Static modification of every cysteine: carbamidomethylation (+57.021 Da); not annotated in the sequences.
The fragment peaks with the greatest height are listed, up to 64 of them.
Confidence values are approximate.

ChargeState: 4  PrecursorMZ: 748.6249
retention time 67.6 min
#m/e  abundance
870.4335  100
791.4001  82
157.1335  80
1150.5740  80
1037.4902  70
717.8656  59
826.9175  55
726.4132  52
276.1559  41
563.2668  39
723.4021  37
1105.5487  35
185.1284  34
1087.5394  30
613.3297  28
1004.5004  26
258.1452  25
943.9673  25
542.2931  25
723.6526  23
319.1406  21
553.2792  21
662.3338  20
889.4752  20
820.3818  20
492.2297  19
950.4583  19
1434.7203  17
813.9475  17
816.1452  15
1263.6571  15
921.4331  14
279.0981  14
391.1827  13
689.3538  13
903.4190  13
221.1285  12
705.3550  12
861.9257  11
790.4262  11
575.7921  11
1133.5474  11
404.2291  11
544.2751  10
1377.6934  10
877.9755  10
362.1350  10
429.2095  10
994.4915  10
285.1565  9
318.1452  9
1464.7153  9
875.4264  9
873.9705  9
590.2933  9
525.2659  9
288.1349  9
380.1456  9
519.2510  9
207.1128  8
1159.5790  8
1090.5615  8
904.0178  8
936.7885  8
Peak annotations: y(2) +EK (276.1559), y(3) +D (391.1827), y(4) +T (492.2297), y(5) +A (563.2668), y(6) +V (662.3338), y(7) +K (790.4262), y(8) +C (950.4583), y(9) +S (1037.4902), y(9)++ (519.2510), y(10) +L (1150.5740), y(10)++ (575.7921), y(11) +I (1263.6571), y(12) +N (1377.6934), y(12)++ (689.3538), y(13) +G (1434.7203), y(13)++ (717.8656), y(14)++ +F (791.4001), y(15)++ +A (826.9175), y(16)++ +S (870.4335), y(17)++ +F (943.9673), y(18)++ +T (994.4915), b(2) +AI (185.1284), b(5) +DNK (542.2931), b(6) +A (613.3297), b(7) +I (726.4132), b(8) +Y (889.4752), b(9) +D (1004.5004), b(10) +T (1105.5487), b(10)++ (553.2792), y(2)-H2O (258.1452), y(16)-NH3++ (861.9257), b(5)-NH3 (525.2659), b(10)-H2O (1087.5394), b(10)-H2O++ (544.2751), a(2) (157.1335), int(YD) (279.0981), int(GNI) (285.1565), int(FGN) (319.1406), int(YDT-H2O) (362.1350), int(YDT) (380.1456), int(DNKA) (429.2095)
Leading candidate: AIDNKAIYDTFSAFGNILSCKVATDEK
How sure: confident
Calculated mass: 2990.4695 Da; Bonds covered: 22 of 26; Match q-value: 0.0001; From protein: Polyadenylate-binding protein (pAbp, P21187); Protein's organism: Drosophila melanogaster; Precursor neutral mass: 2990.470 Da

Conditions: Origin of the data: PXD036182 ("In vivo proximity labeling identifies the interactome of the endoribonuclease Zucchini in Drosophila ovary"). Sample organism: Drosophila melanogaster. Conditions of this sample: material: ovary; genotype: transgenic Zucchini-TurboID; treatment: bait: Zucchini-TurboID; extract: streptavidin-enriched biotinylated peptides. Proteins were subjected to digestion with trypsin. Recorded with HCD fragmentation (instrument: Orbitrap Eclipse).